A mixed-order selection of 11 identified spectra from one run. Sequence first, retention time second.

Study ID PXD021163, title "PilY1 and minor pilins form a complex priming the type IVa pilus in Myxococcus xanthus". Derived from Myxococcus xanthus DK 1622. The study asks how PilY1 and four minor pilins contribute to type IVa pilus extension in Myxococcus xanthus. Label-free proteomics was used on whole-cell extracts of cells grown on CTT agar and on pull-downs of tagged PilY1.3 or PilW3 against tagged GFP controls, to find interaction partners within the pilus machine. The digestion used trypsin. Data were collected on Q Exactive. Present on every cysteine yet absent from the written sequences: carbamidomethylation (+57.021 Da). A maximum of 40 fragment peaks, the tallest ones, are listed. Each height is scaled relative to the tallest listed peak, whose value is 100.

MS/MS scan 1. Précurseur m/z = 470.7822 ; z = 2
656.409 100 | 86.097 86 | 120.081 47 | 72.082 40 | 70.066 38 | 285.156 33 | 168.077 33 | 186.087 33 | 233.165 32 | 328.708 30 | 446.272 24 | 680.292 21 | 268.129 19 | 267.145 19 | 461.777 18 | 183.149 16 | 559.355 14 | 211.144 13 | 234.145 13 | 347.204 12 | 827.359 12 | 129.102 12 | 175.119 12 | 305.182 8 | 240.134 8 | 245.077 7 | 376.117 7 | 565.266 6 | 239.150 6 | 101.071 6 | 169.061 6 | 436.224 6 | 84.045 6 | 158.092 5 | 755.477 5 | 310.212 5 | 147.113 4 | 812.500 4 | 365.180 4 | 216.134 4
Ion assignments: 70.066 [P immonium], 72.082 [V immonium], 84.045 [Q-NH3 immonium], 86.097 [L/I immonium], 101.071 [a1], 158.092 [a2], 168.077 [b2-H2O], 169.061 [b2-NH3], 175.119 [y1], 183.149 [PL-CO internal], 186.087 [b2], 211.144 [PL internal], 267.145 [b3-H2O], 268.129 [b3-NH3], 285.156 [b3], 310.212 [VPL internal], 328.708 [y6^2], 347.204 [y3], 365.180 [b4-NH3], 446.272 [y4], 461.777 [precursor-H2O^2], 559.355 [y5], 656.409 [y6], 755.477 [y7], 812.500 [y8]
Proposed peptides:
1. QGVPLVATR: 99%
Probably mixed in: LFDEMASK [z=2] - 147.113 [y1], 234.145 [y2], 305.182 [y3], 436.224 [y4], 565.266 [y5], 680.292 [y6], 827.359 [y7]
Recorded at 23.3 min

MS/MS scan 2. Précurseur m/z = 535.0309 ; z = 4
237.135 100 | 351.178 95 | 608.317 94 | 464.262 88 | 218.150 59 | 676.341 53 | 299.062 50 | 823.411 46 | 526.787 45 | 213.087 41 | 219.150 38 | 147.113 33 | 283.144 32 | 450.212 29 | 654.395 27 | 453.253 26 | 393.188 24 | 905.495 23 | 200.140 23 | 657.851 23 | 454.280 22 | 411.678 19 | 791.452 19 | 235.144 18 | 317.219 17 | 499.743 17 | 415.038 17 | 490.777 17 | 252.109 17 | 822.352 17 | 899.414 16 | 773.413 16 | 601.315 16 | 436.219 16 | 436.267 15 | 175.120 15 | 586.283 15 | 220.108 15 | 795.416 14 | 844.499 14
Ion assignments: 147.113 [y1], 200.140 [y2-H2O], 213.087 [PD internal], 218.150 [y2], 237.135 [b2], 252.109 [HN internal], 317.219 [y3], 351.178 [b3], 436.267 [y4-H2O], 453.253 [y8^2], 454.280 [y4], 464.262 [b4], 526.787 [y9^2], 608.317 [y10^2], 654.395 [y6], 657.851 [y11^2], 676.341 [b6], 791.452 [y7], 795.416 [a7], 823.411 [b7], 905.495 [y8]
Proposed peptides:
1. VHNLPDFVYFNHSIHVAK: 99%
Recorded at 38.3 min

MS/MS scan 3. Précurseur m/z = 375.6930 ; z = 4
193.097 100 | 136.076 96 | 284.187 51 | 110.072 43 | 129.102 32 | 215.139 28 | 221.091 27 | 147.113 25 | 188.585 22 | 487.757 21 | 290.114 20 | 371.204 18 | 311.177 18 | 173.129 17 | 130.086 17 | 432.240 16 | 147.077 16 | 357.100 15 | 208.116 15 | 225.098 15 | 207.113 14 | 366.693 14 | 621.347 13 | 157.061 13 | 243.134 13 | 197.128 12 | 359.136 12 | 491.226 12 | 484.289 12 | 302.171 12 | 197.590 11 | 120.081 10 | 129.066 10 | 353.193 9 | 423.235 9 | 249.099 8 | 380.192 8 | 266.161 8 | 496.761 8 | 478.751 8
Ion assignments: 110.072 [H immonium], 129.102 [y1-H2O], 130.086 [y1-NH3], 136.076 [Y immonium], 147.113 [y1], 193.097 [a2], 215.139 [LE-CO internal], 221.091 [b2], 225.098 [SH internal], 243.134 [LE internal], 266.161 [y2-H2O], 290.114 [b3-H2O], 302.171 [y5-H2O^2], 311.177 [y5^2], 353.193 [y3-H2O], 366.693 [y6-H2O^2], 371.204 [y3], 380.192 [LEH internal], 423.235 [y7-H2O^2], 432.240 [y7^2], 484.289 [y4], 487.757 [y8-H2O^2], 496.761 [y8^2], 621.347 [y5]
Proposed peptides:
1. GYSSLELEHLSHK: 99%
Recorded at 21.8 min

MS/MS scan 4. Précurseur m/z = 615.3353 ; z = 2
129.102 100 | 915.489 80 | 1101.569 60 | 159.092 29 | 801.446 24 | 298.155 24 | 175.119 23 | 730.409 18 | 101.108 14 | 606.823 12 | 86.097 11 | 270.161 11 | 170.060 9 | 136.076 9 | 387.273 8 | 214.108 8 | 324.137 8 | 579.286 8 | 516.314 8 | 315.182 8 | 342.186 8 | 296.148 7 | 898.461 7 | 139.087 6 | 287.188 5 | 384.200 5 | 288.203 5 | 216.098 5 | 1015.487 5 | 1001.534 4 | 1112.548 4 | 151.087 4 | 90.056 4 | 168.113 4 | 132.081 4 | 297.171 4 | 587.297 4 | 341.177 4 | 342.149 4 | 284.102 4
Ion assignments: 86.097 [L/I immonium], 101.108 [a1], 159.092 [W immonium], 175.119 [y1], 287.188 [a2], 288.203 [y2], 297.171 [b2-H2O], 298.155 [b2-NH3], 315.182 [b2], 387.273 [y3], 516.314 [y4], 606.823 [precursor-NH3^2], 730.409 [y6], 801.446 [y7], 898.461 [y8-NH3], 915.489 [y8], 1101.569 [y9]
Proposed peptides:
1. KWNADVEVIR: 99%
Recorded at 26.8 min

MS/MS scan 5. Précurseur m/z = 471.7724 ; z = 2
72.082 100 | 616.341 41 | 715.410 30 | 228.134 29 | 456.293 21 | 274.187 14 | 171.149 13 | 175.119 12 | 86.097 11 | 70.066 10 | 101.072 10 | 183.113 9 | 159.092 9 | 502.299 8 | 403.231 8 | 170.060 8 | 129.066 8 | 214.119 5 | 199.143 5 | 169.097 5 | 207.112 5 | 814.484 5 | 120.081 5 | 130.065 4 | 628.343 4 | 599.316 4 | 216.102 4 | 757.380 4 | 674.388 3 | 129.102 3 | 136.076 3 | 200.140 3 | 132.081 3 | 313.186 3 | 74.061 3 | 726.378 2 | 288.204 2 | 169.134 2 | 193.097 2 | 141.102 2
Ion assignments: 72.082 [V immonium], 101.072 [a2], 129.066 [b2], 171.149 [VV-CO internal], 175.119 [y1], 199.143 [VV internal], 200.140 [a3], 214.119 [VN internal], 228.134 [b3], 274.187 [y2], 313.186 [VVN internal], 403.231 [y3], 502.299 [y4], 599.316 [y5-NH3], 616.341 [y5], 715.410 [y6], 814.484 [y7]
Proposed peptides:
1. GAVVNVEVR: 99%
Recorded at 21.4 min

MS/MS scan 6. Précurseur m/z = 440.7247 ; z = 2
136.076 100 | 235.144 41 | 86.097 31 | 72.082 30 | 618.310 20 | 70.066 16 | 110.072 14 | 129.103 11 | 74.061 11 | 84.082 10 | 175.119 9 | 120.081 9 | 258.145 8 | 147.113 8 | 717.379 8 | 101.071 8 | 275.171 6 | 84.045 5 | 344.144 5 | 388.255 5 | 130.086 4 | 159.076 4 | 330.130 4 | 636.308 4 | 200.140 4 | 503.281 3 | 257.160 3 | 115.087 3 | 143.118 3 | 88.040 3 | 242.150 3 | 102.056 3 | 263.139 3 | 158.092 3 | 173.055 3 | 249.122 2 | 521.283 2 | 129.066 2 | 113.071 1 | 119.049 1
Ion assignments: 72.082 [V immonium], 84.045 [Q-NH3 immonium], 84.082 [K-NH3 immonium], 86.097 [L/I immonium], 88.040 [D immonium], 101.071 [Q immonium], 129.103 [y1-H2O], 130.086 [y1-NH3], 136.076 [Y immonium], 147.113 [y1], 235.144 [a2], 242.150 [LQ internal], 257.160 [y2-H2O], 258.145 [y2-NH3], 263.139 [b2], 275.171 [y2], 330.130 [VDD internal], 344.144 [DDL internal], 388.255 [y3], 503.281 [y4], 618.310 [y5], 717.379 [y6]
Proposed peptides:
1. YVDDLQK: 99%
Recorded at 11.3 min

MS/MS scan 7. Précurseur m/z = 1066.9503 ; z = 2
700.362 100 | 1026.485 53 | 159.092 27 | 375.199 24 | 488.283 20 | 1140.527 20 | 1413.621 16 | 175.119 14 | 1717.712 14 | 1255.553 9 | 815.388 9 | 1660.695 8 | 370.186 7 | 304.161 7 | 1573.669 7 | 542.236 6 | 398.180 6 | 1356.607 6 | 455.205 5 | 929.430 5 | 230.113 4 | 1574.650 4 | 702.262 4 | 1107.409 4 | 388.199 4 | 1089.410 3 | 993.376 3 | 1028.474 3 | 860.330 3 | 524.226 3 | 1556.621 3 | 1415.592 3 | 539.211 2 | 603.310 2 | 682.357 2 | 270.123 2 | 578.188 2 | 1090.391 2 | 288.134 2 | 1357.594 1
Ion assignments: 159.092 [W immonium], 175.119 [y1], 230.113 [b3], 270.123 [TW-H2O internal], 288.134 [TW internal], 304.161 [y2], 375.199 [y3], 398.180 [b4-H2O], 455.205 [b5-H2O], 488.283 [y4], 539.211 [PNDPD internal], 542.236 [b6-H2O], 603.310 [y5], 682.357 [y6-H2O], 700.362 [y6], 702.262 [b7-H2O], 815.388 [y7], 860.330 [b9-H2O], 929.430 [y8], 993.376 [b10], 1026.485 [y9], 1089.410 [b11-H2O], 1090.391 [b11-NH3], 1107.409 [b11], 1140.527 [y10], 1255.553 [y11], 1356.607 [y12], 1413.621 [y13], 1556.621 [y14-NH3], 1573.669 [y14], 1660.695 [y15], 1717.712 [y16]
Proposed peptides:
1. AGTWGSCGTDNPNDPDIAER: 99%
Recorded at 23.8 min

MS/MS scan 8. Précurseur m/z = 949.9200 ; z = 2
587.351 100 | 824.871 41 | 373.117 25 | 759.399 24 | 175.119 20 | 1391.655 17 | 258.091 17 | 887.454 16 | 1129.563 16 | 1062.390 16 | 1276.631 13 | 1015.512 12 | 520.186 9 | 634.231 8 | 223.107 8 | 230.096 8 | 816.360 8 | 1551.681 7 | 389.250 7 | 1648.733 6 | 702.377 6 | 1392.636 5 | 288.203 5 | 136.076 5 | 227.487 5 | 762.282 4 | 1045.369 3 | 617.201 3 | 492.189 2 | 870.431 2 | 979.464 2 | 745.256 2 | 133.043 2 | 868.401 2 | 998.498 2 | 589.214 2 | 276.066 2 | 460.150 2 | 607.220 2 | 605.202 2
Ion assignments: 133.043 [C(cam) immonium], 136.076 [Y immonium], 175.119 [y1], 223.107 [a2], 230.096 [PC-CO internal], 258.091 [PC internal], 276.066 [CD internal], 288.203 [y2], 373.117 [PCD internal], 389.250 [y3], 460.150 [SPCD internal], 520.186 [PCDF internal], 587.351 [y5], 605.202 [b5-H2O], 634.231 [PCDFN internal], 702.377 [y6], 759.399 [y7], 762.282 [PCDFNQ internal], 816.360 [y14-NH3^2], 824.871 [y14^2], 870.431 [y8-NH3], 887.454 [y8], 998.498 [y9-NH3], 1015.512 [y9], 1129.563 [y10], 1276.631 [y11], 1391.655 [y12], 1551.681 [y13], 1648.733 [y14]
Proposed peptides:
1. YSPCDFNQQGDPTTIR: 99%
Recorded at 26.9 min

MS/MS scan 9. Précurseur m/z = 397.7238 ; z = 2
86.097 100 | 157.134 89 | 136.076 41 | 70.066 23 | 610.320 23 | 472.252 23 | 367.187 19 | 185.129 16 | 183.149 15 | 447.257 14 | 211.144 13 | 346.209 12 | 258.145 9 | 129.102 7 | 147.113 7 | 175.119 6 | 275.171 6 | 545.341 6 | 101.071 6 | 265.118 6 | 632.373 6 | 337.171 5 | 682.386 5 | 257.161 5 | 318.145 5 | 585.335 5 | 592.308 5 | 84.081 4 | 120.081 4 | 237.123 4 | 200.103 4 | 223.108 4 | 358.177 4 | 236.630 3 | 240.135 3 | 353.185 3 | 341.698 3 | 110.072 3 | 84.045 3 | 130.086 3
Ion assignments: 84.045 [Q-NH3 immonium], 84.081 [K-NH3 immonium], 86.097 [L/I immonium], 101.071 [Q immonium], 129.102 [y1-H2O], 130.086 [y1-NH3], 136.076 [Y immonium], 147.113 [y1], 157.134 [a2], 185.129 [b2], 200.103 [AQ internal], 237.123 [YT-CO internal], 257.161 [y2-H2O], 258.145 [y2-NH3], 265.118 [YT internal], 275.171 [y2], 346.209 [y3], 447.257 [y4], 592.308 [y5-H2O], 610.320 [y5]
Proposed peptides:
1. ALYTAQK: 99%
Recorded at 22.1 min

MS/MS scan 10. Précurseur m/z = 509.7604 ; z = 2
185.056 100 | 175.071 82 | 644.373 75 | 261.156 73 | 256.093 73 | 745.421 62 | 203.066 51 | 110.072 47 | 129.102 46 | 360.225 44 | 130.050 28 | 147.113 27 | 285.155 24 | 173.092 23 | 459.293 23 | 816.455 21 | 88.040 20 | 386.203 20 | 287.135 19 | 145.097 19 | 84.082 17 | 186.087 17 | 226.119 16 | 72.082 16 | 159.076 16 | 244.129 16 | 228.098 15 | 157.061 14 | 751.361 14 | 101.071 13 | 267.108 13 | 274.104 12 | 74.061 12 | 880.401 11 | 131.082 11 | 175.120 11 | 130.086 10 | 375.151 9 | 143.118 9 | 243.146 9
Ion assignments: 72.082 [V immonium], 74.061 [T immonium], 84.082 [K-NH3 immonium], 88.040 [a1], 101.071 [Q immonium], 129.102 [y1-H2O], 130.086 [y1-NH3], 131.082 [SA-CO internal], 145.097 [AT-CO internal], 147.113 [y1], 159.076 [SA internal], 173.092 [AT internal], 175.071 [a2], 185.056 [b2-H2O], 186.087 [GQ internal], 203.066 [b2], 243.146 [y2-H2O], 244.129 [y2-NH3], 256.093 [b3-H2O], 261.156 [y2], 274.104 [b3], 285.155 [GQV internal], 287.135 [TGQ internal], 360.225 [y3], 375.151 [b4], 386.203 [TGQV internal], 459.293 [y4], 644.373 [y6], 745.421 [y7], 816.455 [y8]
Proposed peptides:
1. DSATGQVVNK: 99%
Recorded at 6.3 min

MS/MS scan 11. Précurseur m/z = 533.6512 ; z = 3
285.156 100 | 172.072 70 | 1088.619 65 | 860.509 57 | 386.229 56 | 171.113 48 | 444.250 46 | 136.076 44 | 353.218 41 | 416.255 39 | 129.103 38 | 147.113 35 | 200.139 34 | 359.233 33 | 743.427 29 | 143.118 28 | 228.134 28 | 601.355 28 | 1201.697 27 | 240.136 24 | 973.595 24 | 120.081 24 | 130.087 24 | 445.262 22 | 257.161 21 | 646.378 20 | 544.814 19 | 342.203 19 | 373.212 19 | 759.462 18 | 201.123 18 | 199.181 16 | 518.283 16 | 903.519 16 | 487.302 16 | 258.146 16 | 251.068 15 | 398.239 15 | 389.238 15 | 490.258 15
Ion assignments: 129.103 [y1-H2O], 130.087 [y1-NH3], 143.118 [a2], 147.113 [y1], 171.113 [b2], 172.072 [GN internal], 200.139 [NL-CO internal], 228.134 [NL internal], 257.161 [a3], 258.146 [y2-H2O], 285.156 [b3], 342.203 [LLD internal], 389.238 [y3], 398.239 [b4], 487.302 [y8^2], 518.283 [y4], 544.814 [y9^2], 601.355 [y10^2], 646.378 [y5], 743.427 [y13^2], 759.462 [y6], 860.509 [y7], 973.595 [y8], 1088.619 [y9], 1201.697 [y10]
Proposed peptides:
1. IGNLLDITLKELEK: 99%
Recorded at 60.5 min